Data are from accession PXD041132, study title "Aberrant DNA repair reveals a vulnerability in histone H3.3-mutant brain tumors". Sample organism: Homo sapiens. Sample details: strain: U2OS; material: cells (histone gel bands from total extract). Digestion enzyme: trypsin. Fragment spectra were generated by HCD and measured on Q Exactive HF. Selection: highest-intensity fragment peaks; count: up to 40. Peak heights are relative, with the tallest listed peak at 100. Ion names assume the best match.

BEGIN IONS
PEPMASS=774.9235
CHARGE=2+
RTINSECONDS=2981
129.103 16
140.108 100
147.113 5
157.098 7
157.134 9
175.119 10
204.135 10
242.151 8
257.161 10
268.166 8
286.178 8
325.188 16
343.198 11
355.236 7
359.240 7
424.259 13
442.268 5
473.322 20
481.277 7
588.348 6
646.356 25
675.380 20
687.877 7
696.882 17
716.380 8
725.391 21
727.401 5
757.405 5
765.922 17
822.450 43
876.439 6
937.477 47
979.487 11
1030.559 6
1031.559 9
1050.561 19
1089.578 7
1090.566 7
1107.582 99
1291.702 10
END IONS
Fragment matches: 129.103: a2, 147.113: y1, 157.098: b2, 204.135: y2, 242.151: internal K(prop)G, 268.166: internal TK(prop)-H2O, 286.178: internal TK(prop), 325.188: internal GTK(prop)-H2O, 343.198: internal GTK(prop), 355.236: internal K(prop)GL, 424.259: b4-H2O, 442.268: b4, 473.322: y4, 481.277: b5-H2O, 588.348: y5, 646.356: y11^2, 675.380: y6, 687.877: y12-H2O^2, 696.882: y12^2, 716.380: y13-H2O^2, 725.391: y13^2, 727.401: b7, 765.922: prec-H2O^2, 822.450: y7, 937.477: y8, 1050.561: y9, 1089.578: y10-H2O, 1090.566: y10-NH3, 1107.582: y10, 1291.702: y11
Match: VGTK(prop)GLDFSDRIGK (0.90)
Mass error: +1.1 ppm
Bonds covered: 12 of 13
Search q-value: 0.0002
Organism: Homo sapiens
Measured neutral mass: 1547.832 Da
Stretches of unproven order: R11-I12